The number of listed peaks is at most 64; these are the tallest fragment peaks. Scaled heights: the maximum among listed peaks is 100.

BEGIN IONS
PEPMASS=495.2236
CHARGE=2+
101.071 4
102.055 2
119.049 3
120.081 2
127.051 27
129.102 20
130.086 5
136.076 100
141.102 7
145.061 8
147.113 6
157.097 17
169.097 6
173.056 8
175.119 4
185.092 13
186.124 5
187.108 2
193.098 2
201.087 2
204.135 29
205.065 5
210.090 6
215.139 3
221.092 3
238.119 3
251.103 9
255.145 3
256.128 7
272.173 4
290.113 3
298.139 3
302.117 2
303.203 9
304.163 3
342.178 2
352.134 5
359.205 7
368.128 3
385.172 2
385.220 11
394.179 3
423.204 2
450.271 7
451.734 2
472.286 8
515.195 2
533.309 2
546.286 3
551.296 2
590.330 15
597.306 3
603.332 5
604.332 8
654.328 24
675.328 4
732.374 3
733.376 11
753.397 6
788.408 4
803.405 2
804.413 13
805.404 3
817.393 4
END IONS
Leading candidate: GDYGM[Oxidation]FVGK
Match confidence: 0.99
Could also be: none
Modifications: oxidation on M5
Theoretical neutral mass: 988.4324 Da
Matched intensity: 59%
Protein: Nucleoside diphosphate kinase (ndk, P31103)
Position in protein: 104-112
Taxon: Bacillus subtilis
Neutral mass: 988.433 Da
Stretches of unproven order: G1-D2
Ion assignments: 147.113 is y1, 204.135 is y2, 303.203 is y3, 450.271 is y4, 597.306 is y5, 654.328 is y6, 817.393 is y7, 173.056 is b2, 129.102 is y1-H2O, 130.086 is y1-NH3, 186.124 is y2-H2O, 187.108 is y2-NH3, 533.309 is y5-CH4SO, 590.330 is y6-CH4SO, 753.397 is y7-CH4SO, 145.061 is a2, 157.097 is int VG, 193.098 is int YG-CO, 205.065 is int GM[Oxidation], 221.092 is int YG, 304.163 is int FVG, 352.134 is int GM[Oxidation]F, 368.128 is int YGM[Oxidation], 394.179 is int M[Oxidation]FV, 515.195 is int YGM[Oxidation]F, 120.081 is imm(F), 136.076 is imm(Y)

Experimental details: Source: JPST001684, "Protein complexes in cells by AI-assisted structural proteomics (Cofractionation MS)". Organism(s): Bacillus subtilis subsp. subtilis str. 168. Sample conditions: strain: 168. Protein digestion was performed with trypsin. Instrument: Q Exactive.